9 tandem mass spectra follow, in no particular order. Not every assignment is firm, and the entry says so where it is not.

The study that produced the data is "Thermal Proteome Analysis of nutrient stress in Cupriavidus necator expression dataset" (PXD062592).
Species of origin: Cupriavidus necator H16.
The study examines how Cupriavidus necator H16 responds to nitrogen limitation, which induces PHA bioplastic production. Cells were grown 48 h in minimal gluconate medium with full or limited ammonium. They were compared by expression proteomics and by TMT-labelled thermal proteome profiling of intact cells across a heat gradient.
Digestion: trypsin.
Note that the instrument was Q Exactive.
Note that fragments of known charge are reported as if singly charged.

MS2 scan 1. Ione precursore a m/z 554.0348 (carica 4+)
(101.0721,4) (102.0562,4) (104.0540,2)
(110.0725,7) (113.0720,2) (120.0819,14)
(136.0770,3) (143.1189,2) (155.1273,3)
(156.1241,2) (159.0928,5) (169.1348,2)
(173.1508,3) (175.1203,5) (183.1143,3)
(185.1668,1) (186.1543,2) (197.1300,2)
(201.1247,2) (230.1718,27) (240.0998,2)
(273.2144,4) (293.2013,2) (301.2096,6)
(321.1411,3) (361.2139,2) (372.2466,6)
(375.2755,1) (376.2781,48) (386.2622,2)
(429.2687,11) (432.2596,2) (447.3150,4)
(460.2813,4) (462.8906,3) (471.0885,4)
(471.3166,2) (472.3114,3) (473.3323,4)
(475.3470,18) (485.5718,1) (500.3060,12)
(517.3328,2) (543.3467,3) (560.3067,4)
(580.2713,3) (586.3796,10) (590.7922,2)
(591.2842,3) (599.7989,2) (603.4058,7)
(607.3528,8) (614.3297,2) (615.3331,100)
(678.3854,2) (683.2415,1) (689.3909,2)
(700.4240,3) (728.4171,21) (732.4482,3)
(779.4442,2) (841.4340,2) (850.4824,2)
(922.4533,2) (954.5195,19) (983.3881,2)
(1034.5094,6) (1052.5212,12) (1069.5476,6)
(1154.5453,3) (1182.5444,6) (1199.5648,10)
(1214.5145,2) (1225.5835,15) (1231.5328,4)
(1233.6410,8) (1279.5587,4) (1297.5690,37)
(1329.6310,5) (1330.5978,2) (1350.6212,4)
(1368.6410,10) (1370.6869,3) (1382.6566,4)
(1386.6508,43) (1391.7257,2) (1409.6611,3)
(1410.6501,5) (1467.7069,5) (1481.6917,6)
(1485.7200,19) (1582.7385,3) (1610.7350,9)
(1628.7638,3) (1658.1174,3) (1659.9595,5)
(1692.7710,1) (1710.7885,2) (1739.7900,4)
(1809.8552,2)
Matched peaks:
mz,ion
101.0721,immonium Q
102.0562,immonium E
104.0540,immonium M
230.1718,whole tag
273.2144,a1+
301.2096,b1+
372.2466,b2+
376.2781,y1+
429.2687,b3+
471.0885,int. GME[+37.9469]D
472.3114,a4+
475.3470,y2+
500.3060,b4+
586.3796,y3-NH3+
590.7922,y8-H2O++
591.2842,y8-NH3++
599.7989,y8++
603.4058,y3+
615.3331,b5+
700.4240,a6+
728.4171,b6+
732.4482,y4+
1154.5453,a10+
1182.5444,b10+
1279.5587,b11-H2O+
1297.5690,b11+
1329.6310,y9+
1368.6410,y10-H2O+
1382.6566,a12+
1386.6508,y10+
1410.6501,b12+
1467.7069,y11-H2O+
1481.6917,b13+
1485.7200,y11+
1582.7385,a14+
1610.7350,b14+
Putative IDs:
1. [+229.1629]-AAGADIVGMEDLAEQVK[+229.1629], carrying a calcium ion in place of two protons (+37.947 Da) at an undetermined site 90%
Protein: Large ribosomal subunit protein uL1 (rplA, Q0K603)

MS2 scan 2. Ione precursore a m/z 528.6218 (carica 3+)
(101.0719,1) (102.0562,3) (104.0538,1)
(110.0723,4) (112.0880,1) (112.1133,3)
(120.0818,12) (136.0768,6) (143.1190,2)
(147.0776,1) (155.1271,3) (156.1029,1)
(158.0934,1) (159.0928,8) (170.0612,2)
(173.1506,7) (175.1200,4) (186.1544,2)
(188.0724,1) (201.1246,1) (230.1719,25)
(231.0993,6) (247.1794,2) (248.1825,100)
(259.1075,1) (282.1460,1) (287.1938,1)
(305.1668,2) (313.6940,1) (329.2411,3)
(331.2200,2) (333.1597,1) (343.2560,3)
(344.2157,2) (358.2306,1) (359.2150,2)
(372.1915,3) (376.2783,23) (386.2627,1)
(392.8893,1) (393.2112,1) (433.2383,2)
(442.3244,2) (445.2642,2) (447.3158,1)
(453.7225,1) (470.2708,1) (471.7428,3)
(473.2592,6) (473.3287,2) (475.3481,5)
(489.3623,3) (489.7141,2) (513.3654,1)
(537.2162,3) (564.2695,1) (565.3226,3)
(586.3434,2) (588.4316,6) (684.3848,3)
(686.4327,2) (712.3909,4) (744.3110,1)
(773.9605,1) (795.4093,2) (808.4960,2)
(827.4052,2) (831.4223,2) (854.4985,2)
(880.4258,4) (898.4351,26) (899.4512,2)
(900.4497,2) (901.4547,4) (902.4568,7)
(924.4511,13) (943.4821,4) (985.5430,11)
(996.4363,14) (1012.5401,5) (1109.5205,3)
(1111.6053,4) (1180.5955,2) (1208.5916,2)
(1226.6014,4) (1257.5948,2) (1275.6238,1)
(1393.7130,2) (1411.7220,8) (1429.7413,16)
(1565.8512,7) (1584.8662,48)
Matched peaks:
mz,ion
102.0562,immonium E
159.0928,immonium W
230.1719,whole tag
287.1938,b1+
344.2157,b2+
376.2783,y1+
445.2642,a3+
473.2592,b3+
475.3481,y2+
586.3434,b4+
588.4316,y3+
996.4363,b7+
1109.5205,b8+
1111.6053,y7+
1180.5955,a9+
1208.5916,b9+
Putative IDs:
1. [+229.1629]-GGEIWADLVK[+229.1629] plus a calcium ion in place of two protons (+37.947 Da), site not determined 90%
Protein: DctP family TRAP transporter solute-binding subunit (H16_A1328, Q0KC03)

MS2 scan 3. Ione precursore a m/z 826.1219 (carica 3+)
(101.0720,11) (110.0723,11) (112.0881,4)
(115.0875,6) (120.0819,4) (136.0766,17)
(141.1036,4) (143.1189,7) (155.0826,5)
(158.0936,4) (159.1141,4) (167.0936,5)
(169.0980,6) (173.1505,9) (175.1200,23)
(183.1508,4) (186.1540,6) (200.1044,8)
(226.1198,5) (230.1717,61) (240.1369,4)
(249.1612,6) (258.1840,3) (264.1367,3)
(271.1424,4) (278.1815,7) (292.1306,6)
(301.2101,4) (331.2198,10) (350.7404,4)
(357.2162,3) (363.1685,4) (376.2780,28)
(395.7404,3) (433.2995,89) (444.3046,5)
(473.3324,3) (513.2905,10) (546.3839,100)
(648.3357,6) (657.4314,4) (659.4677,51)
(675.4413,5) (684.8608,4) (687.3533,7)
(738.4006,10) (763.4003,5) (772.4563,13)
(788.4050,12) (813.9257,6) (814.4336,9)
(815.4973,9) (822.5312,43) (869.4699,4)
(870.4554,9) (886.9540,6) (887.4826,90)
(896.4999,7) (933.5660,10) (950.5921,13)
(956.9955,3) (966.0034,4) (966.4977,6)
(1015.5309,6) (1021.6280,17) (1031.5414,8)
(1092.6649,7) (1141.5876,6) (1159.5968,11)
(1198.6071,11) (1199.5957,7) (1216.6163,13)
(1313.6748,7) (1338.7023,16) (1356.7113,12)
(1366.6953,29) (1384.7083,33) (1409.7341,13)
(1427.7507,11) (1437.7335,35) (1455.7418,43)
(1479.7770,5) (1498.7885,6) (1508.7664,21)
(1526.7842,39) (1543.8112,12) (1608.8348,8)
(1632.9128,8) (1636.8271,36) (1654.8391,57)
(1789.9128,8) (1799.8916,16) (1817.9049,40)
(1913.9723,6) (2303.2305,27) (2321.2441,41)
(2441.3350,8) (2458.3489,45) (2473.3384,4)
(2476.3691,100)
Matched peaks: nothing assigned
Putative IDs: not identified

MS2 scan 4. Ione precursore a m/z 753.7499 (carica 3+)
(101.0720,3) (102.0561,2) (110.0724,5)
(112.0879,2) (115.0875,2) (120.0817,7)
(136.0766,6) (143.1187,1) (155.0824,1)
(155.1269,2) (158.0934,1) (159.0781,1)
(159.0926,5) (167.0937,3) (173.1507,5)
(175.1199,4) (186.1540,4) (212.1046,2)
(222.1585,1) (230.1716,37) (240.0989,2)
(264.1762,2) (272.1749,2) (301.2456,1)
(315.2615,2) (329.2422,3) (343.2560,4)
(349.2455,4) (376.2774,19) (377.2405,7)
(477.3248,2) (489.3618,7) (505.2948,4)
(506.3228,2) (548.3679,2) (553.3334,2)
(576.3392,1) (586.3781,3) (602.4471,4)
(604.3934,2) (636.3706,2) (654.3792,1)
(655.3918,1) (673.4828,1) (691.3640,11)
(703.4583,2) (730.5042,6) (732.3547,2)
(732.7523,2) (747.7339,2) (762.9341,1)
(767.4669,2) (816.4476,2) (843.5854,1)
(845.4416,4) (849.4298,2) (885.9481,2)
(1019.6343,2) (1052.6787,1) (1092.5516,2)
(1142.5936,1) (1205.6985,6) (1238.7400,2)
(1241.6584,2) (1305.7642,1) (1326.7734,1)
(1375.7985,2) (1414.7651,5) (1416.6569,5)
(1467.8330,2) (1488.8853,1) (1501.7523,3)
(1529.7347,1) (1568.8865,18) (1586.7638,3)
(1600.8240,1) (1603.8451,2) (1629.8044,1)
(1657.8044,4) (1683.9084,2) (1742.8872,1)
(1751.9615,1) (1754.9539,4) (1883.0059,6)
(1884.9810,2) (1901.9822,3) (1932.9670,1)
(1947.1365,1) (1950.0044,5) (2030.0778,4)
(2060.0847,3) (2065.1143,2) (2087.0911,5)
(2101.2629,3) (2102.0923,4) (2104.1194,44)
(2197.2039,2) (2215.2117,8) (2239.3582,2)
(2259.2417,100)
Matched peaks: nothing assigned
Putative IDs: unidentified

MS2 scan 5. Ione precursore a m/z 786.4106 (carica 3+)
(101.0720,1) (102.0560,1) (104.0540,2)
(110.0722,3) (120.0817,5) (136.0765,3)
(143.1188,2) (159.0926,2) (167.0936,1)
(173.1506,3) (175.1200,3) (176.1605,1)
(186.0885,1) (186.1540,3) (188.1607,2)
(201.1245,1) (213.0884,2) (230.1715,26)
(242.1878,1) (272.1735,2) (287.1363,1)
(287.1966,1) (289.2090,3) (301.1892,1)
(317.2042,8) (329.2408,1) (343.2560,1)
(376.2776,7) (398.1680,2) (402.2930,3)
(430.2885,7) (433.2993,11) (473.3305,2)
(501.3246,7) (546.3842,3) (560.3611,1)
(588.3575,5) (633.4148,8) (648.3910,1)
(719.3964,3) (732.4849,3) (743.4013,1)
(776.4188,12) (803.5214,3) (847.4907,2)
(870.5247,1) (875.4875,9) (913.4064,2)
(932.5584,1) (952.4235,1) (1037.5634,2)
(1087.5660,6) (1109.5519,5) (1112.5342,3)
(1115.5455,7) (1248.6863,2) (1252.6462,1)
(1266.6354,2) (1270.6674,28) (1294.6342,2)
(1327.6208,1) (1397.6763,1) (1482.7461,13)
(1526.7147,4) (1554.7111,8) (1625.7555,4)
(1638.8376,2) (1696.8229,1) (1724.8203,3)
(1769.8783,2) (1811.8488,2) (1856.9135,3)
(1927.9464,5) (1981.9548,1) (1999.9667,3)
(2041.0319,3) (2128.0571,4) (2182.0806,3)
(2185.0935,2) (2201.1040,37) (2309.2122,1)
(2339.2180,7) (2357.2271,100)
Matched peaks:
mz,ion
101.0720,immonium Q
102.0560,immonium E
104.0540,immonium M
230.1715,whole tag
289.2090,a1+
317.2042,b1+
376.2776,y1+
402.2930,a2+
430.2885,b2+
433.2993,y2+
473.3305,a3+
501.3246,b3+
546.3842,y3+
560.3611,a4+
588.3575,b4+
633.4148,y4+
719.3964,b5+
732.4849,y5+
776.4188,b6+
803.5214,y6+
847.4907,a7+
875.4875,b7+
932.5584,y7+
1109.5519,b9+
1248.6863,y10+
1266.6354,a11+
1294.6342,b11+
1482.7461,y12+
1526.7147,a13+
1554.7111,b13+
1625.7555,b14+
1638.8376,y14+
1696.8229,a15+
1724.8203,b15+
1769.8783,y15+
1811.8488,b16+
1856.9135,y16+
1927.9464,y17+
1981.9548,b18+
2041.0319,y18+
2357.2271,precursor+
Putative IDs:
1. [+229.1629]-SLASMGVPDGQMEAVSLGK[+229.1629] and a sodium ion in place of a proton (+21.982 Da), position not fixed by the fragments 90%
Protein: Peptidoglycan-associated lipoprotein (opcL, Q0K7W6)

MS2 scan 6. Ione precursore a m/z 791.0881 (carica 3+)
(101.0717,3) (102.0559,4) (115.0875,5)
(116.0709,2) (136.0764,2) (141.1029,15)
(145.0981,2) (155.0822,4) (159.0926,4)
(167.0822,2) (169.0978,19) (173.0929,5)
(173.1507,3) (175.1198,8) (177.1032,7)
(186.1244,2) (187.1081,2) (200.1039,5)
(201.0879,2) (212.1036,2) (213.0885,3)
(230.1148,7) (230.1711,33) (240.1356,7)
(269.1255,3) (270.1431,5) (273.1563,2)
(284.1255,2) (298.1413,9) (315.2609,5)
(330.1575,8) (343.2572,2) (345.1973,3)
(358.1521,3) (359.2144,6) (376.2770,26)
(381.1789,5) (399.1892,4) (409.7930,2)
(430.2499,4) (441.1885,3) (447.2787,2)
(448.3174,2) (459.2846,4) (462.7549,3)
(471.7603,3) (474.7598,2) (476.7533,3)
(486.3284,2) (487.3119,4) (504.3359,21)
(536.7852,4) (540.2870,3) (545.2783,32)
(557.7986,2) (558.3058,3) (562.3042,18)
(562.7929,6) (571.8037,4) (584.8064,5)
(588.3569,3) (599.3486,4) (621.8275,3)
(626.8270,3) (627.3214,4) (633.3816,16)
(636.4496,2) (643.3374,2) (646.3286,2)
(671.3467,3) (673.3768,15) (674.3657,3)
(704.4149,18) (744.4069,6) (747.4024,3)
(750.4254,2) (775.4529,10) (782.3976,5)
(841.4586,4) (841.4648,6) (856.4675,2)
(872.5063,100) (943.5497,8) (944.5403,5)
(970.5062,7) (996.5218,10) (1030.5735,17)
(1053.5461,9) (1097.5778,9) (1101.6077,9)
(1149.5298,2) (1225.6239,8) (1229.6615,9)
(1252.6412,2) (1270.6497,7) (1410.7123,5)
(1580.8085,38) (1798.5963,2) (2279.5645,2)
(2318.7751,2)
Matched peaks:
mz,ion
101.0717,immonium Q
102.0559,a1+
141.1029,int. PA-CO
169.0978,int. PA
173.0929,a2+
200.1039,int. AGA
201.0879,b2+
212.1036,int. TAG-H2O
230.1148,int. TAG
230.1711,whole tag
240.1356,int. APA
298.1413,int. PAE
376.2770,y1+
399.1892,int. PAET
476.7533,b7-H2O++
486.3284,y2-H2O+
487.3119,y2-NH3+
504.3359,y2+
562.7929,b9-H2O++
571.8037,b9++
626.8270,b11-H2O++
627.3214,b11-NH3++
633.3816,y3+
671.3467,b12++
673.3768,b4+
704.4149,y4+
775.4529,y5+
841.4586,b6+
872.5063,y6+
943.5497,y7+
970.5062,b7+
1030.5735,y8+
1053.5461,b8-H2O+
1101.6077,y9+
1229.6615,y11+
1252.6412,b11-H2O+
1270.6497,b11+
1410.7123,b13-H2O+
Putative IDs:
1. EADK[+229.1629]PAETAGAASAPAAEQK[+229.1629] 99%
Chemical formula: C95[13C]8H169N25[15N]2O36
Precursor error: -0.3 ppm
Bonds covered: 14 of 19
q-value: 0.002
Protein: ABC-type transporter, periplasmic component (H16_A0935, Q0KD40)

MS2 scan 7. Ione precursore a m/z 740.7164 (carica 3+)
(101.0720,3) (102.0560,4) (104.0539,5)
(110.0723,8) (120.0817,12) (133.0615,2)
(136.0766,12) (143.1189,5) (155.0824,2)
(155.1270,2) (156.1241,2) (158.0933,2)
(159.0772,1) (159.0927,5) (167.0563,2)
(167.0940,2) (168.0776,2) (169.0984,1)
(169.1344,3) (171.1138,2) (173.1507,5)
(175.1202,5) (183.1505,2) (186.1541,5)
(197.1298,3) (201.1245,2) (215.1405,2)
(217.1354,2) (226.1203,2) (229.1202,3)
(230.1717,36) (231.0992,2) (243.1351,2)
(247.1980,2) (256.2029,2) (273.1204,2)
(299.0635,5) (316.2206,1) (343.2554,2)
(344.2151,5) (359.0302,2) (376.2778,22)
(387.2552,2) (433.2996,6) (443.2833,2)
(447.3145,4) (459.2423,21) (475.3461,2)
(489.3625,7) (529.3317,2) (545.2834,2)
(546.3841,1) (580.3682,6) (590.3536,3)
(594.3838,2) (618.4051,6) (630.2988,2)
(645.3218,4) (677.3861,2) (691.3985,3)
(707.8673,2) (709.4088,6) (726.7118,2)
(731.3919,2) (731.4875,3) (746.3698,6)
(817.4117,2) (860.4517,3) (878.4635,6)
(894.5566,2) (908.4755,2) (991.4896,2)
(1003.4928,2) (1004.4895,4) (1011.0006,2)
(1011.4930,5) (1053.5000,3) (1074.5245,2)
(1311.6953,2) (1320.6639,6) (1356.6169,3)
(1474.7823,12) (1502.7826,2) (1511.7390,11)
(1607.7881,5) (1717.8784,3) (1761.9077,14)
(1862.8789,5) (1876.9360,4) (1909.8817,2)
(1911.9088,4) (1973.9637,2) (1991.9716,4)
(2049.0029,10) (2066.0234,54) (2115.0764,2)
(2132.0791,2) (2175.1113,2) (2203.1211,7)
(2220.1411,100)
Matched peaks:
mz,ion
102.0560,immonium E
120.0817,immonium F
159.0927,immonium W
230.1717,whole tag
316.2206,a1+
344.2151,b1+
376.2778,y1+
433.2996,y2+
459.2423,b2+
580.3682,y3+
645.3218,b3+
691.3985,y4-H2O+
709.4088,y4+
746.3698,b4+
1004.4895,y7+
1474.7823,y11+
1511.7390,b11+
1761.9077,y13+
1876.9360,y14+
2220.1411,precursor+
Putative IDs:
1. [+229.1629]-NDWTPFLLTGDEFGK[+229.1629] with a sodium ion in place of a proton (+21.982 Da) (unlocalised) 90%
Protein: Probable extra-cytoplasmic solute receptor,putative component of transport system, tripartite tricarboxylate transport (TTT) family (H16_A3718, Q0K5E7)

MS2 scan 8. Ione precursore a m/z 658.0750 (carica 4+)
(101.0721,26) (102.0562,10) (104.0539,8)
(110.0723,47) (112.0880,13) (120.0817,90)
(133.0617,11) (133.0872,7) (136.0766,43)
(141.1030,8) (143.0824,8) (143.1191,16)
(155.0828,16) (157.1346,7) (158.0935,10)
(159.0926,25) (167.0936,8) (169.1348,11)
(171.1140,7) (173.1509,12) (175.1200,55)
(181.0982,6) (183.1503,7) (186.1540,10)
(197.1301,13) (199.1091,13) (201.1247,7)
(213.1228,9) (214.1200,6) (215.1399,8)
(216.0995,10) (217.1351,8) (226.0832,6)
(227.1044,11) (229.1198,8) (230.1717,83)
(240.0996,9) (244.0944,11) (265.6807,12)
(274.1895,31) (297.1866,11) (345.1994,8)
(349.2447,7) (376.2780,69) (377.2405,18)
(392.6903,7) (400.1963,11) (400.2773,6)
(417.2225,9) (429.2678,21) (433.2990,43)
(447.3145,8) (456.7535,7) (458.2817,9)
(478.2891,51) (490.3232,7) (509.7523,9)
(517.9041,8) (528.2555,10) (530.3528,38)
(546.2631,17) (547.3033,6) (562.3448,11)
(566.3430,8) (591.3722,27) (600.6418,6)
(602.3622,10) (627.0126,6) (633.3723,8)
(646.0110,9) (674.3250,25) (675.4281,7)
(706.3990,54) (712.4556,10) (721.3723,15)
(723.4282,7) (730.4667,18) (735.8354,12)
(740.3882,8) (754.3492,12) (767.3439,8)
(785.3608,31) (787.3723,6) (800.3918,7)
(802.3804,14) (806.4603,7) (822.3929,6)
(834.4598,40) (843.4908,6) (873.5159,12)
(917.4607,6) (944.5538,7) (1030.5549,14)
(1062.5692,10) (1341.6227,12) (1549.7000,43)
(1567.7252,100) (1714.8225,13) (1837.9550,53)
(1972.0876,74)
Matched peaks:
mz,ion
101.0721,immonium Q
102.0562,immonium E
112.0880,immonium R-NH3
120.0817,immonium F
158.0935,y1-NH3+
175.1200,y1+
230.1717,whole tag
349.2447,a1+
377.2405,b1+
392.6903,y6-H2O++
400.1963,y3-NH3+
417.2225,y3+
478.2891,b2+
528.2555,y4-H2O+
546.2631,y4+
591.3722,b3+
674.3250,y5+
706.3990,b4+
735.8354,y12++
785.3608,y6-NH3+
802.3804,y6+
806.4603,a5+
834.4598,b5+
1062.5692,b7+
1549.7000,y13-H2O+
1567.7252,y13+
1714.8225,b13+
Putative IDs:
1. [+229.1629]-FTIDQIDPEVFAAIQQENQR with a calcium ion in place of two protons (+37.947 Da); the site is not settled 90%
Protein: Serine hydroxymethyltransferase (glyA, Q0K7W0)

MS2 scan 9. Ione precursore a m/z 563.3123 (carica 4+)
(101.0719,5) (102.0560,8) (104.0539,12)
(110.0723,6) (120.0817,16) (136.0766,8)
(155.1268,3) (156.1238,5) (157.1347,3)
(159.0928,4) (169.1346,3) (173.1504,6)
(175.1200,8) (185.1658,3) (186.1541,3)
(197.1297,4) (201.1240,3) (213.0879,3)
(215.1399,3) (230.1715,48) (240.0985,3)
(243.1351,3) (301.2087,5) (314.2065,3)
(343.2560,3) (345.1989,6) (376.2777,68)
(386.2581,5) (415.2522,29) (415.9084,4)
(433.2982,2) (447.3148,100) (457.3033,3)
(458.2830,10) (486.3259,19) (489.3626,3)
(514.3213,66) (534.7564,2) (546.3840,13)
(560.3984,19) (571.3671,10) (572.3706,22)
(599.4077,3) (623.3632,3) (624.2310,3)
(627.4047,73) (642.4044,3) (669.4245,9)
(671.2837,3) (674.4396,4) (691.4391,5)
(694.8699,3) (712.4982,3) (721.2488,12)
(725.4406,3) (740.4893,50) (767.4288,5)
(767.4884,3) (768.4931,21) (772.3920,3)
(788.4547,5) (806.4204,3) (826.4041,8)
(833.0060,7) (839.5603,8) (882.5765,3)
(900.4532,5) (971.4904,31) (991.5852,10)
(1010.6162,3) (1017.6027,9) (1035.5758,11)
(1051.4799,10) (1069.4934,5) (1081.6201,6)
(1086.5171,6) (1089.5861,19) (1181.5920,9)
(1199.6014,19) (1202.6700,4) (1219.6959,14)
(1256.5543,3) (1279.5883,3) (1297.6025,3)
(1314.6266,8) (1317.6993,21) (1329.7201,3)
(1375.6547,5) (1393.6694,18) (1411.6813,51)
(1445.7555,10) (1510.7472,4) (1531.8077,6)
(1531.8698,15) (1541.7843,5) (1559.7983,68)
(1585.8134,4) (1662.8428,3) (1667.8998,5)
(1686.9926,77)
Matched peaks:
mz,ion
104.0539,immonium M
169.1346,int. VP-CO
197.1297,int. VP
230.1715,whole tag
301.2087,b1+
376.2777,y1+
415.2522,b2+
447.3148,y2+
486.3259,a3+
514.3213,b3+
560.3984,y3+
599.4077,a4+
627.4047,b4+
691.4391,y4+
712.4982,a5+
740.4893,b5+
788.4547,y5-NH3+
839.5603,b6+
1089.5861,b8+
1202.6700,b9+
1297.6025,y10-NH3+
1314.6266,y10+
1317.6993,b10+
1393.6694,y11-H2O+
1411.6813,y11+
1445.7555,b12+
1510.7472,y12+
1531.8077,a13+
1541.7843,b13-H2O+
1559.7983,b13+
Putative IDs:
1. [+229.1629]-ANVLLVPDLDAGNMLAK[+229.1629] with a calcium ion in place of two protons (+37.947 Da) (unlocalised) 90%
Protein: Phosphate acetyltransferase (pta1, Q0K0Q8)